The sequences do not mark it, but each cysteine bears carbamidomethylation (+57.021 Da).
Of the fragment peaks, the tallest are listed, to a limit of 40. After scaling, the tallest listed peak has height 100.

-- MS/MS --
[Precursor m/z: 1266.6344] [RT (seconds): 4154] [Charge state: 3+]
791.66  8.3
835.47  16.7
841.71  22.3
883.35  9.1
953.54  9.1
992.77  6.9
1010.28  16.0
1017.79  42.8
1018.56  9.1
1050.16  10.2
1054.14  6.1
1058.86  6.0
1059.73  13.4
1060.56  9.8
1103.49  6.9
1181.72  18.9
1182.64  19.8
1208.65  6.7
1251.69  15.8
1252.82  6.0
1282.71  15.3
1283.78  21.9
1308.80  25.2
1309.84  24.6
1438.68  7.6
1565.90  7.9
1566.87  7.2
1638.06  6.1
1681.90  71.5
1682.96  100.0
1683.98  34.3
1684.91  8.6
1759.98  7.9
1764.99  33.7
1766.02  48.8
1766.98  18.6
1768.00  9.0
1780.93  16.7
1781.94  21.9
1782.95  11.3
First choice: THVPYGAQVEVTPGEAGAPGVVPFEGPYAEIANQAFK, 90%
Error: +2.0 ppm; Intensity explained: 47%; Bond coverage: 9 of 36; Order taken from the database: T1-V9, E10-T12, P13-E15, A16-A18, P19-V21, P23-E25, P27-E30, I31-K37
Labelled peaks: y7 at 791.66, y15²⁺ at 841.71, b18²⁺ at 883.35, b9 at 953.54, y19²⁺ at 1017.79, b22-H2O²⁺ at 1050.16, b11 or y23²⁺ at 1181.72, y11 at 1251.69, y11 13C at 1252.82, b12 at 1282.71, y12 at 1308.80, y12 13C at 1309.84, b15 at 1565.90, y15 at 1681.90, b18 at 1764.99, y16 at 1780.93, y16 13C at 1781.94

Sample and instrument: The origin of the sample is Cutibacterium granulosum DSM 20700. The digesting enzyme was trypsin. For these measurements the instrument was Orbitrap Fusion Lumos and fragmentation was done by CID. Fragment masses are of low resolution, good to about 0.5 m/z.